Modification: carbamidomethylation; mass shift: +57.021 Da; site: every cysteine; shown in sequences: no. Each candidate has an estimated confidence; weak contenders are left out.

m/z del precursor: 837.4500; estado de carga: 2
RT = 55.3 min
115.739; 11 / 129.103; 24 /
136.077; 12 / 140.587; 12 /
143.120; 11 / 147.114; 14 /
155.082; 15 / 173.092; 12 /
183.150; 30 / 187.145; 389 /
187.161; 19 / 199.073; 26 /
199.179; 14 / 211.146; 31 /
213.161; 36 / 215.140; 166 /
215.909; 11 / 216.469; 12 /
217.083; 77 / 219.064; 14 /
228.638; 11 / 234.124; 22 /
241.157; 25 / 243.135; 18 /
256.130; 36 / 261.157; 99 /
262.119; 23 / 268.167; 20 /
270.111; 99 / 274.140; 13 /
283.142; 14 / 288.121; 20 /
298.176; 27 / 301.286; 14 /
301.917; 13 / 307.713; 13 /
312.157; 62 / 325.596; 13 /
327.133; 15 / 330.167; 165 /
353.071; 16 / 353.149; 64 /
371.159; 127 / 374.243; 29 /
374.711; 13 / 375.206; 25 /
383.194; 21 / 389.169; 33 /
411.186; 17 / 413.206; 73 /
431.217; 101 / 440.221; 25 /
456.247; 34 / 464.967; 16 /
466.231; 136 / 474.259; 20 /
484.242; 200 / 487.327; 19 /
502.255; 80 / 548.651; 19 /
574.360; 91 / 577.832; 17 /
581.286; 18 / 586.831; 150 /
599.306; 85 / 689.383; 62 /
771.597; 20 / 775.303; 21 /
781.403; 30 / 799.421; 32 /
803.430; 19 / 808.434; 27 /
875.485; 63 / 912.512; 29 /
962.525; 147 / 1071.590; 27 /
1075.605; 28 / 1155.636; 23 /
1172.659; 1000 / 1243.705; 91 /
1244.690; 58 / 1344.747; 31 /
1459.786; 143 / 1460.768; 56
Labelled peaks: y1 +K at 147.11, y2 +N at 261.16, y3 +I at 374.24, y4 +L at 487.33, y5 +S at 574.36, y6 +D at 689.38, y8 +SV at 875.49, y9 +S at 962.53, y10 +L at 1075.61, y11 +P at 1172.66, y11 2+ at 586.83, y12 +A at 1243.71, y13 +T at 1344.75, y14 +D at 1459.79, b2 +TI at 215.14, b3 +D at 330.17, b4 +T at 431.22, b5 +A at 502.26, b6 +P at 599.31, b8 +LS at 799.42, y1-H2O at 129.10, y11-NH3 at 1155.64, y11-H2O 2+ at 577.83, b3-H2O at 312.16, b4-H2O at 413.21, b5-H2O at 484.24, a2 at 187.15, a5 at 474.26, internal TA-H2O at 155.08, internal TA at 173.09, internal PL-CO at 183.15, internal DT-H2O at 199.07, internal PL at 211.15, internal DT at 217.08, internal SSV-H2O at 256.13, internal DTA-H2O at 270.11, internal SSV at 274.14, internal DTA at 288.12, internal PLS at 298.18, internal SSVD at 389.17
Peptide candidates:
* TIDTAPLSSVDSLINK (probable)
PTMs: none
Monoisotopic mass: 1672.8883 Da
Cleavages seen: 13 of 15
Protein: Cingulin (CGN, Q9P2M7)
Residues: 169-184
Organism: Homo sapiens
Precursor neutral mass: 1672.885 Da

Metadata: The sample was prepared from Homo sapiens. How were the ions fragmented? By HCD.